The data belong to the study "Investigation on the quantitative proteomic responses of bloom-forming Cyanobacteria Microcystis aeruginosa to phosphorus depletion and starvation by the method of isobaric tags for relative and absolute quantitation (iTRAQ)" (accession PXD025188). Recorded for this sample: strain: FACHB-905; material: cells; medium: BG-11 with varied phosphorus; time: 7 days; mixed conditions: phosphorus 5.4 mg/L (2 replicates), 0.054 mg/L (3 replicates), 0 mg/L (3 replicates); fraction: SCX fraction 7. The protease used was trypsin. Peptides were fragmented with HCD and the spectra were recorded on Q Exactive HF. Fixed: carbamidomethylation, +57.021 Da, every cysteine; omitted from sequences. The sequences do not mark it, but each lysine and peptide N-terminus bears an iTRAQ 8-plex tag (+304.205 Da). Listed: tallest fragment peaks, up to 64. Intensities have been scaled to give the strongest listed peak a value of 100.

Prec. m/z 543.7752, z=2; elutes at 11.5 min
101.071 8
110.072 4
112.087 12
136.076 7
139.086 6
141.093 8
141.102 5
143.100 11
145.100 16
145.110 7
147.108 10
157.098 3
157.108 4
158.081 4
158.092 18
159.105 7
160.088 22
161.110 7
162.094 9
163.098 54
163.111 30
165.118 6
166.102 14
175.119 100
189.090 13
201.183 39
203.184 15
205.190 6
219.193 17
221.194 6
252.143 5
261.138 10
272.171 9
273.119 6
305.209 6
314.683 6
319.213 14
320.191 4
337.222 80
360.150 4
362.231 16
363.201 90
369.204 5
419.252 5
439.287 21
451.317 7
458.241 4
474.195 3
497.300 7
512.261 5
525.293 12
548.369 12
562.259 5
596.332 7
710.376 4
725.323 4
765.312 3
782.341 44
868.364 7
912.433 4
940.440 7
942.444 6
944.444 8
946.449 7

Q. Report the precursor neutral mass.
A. Using (m/z − 1.00728) × 2, the mass is 1085.536 Da.

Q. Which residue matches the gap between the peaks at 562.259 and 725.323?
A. The distance between the peaks is 163.064, which fits the residue mass of tyrosine (Y), 163.063.

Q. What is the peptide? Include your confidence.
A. GYANSDR
Estimated confidence: 95%
Could also be: none

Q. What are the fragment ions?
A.
175.119  y1
562.259  y5
725.323  y6
362.231  b1
525.293  b2
596.332  b3
710.376  b4
912.433  b6
157.108  y1-H2O
158.092  y1-NH3
273.119  y2-NH3
360.150  y3-NH3
474.195  y4-NH3
497.300  a2
112.087  immonium R-NH3
136.076  immonium Y
305.209  intact tag